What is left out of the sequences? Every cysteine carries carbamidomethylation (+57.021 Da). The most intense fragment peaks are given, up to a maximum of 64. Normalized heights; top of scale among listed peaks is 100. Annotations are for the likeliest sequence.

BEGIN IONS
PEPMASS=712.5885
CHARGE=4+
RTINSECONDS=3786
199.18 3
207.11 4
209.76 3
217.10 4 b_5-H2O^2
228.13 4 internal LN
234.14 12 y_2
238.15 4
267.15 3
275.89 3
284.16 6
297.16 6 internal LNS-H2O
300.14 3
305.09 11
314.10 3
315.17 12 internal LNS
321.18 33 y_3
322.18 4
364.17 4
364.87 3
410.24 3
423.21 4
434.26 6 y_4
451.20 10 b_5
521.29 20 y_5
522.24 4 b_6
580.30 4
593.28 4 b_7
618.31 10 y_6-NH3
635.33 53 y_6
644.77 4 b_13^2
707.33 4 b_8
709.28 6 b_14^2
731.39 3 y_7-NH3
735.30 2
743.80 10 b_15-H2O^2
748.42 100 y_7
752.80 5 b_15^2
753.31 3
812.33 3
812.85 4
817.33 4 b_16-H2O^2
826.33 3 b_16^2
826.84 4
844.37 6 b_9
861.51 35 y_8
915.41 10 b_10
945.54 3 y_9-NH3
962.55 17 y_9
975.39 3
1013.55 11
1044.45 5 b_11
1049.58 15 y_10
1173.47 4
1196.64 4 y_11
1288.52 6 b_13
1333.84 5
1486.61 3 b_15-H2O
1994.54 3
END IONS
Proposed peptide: GAANHAANHAEEDESFFSTILNSLSSK
P(correct): 0.99
Next best: none
Modified residues: none
Theoretical neutral mass: 2846.3107 Da
Mass error: +5.0 ppm
Explained intensity: 80%
Backbone bonds with an ion: 20 of 26
Protein match: DUF7721 domain-containing protein (SMACR_00186, A0A8S9A4J2)
Residues: 77-103
Taxon: Sordaria macrospora
Precursor neutral mass: 2846.325 Da
Order not fixed by the main ion series: G1-H5, E12-D13, S26-K27

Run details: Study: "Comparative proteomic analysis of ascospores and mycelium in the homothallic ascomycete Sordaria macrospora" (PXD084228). Sample species: Sordaria macrospora. The study compares the proteomes of wild-type Sordaria macrospora sexual spores (ascospores) and vegetative mycelium to understand spore stress resistance. Three biological replicates per stage were analysed by label-free quantitative LC-MS after gel fractionation of each sample. Mycelium (liquid SWG, 4 days) or ascospores (solid SWG, 9-12 days) ground in liquid nitrogen, lysed; 12% SDS-PAGE lanes cut into 6 slices, in-gel digestion, C18 STAGE tips; nanoLC C18 on Q Exactive HF, data-dependent top-10 HCD. Sample conditions: genotype: wild type; medium: SWG medium. Digestion of the proteins employed trypsin. Setup: Q Exactive HF, HCD.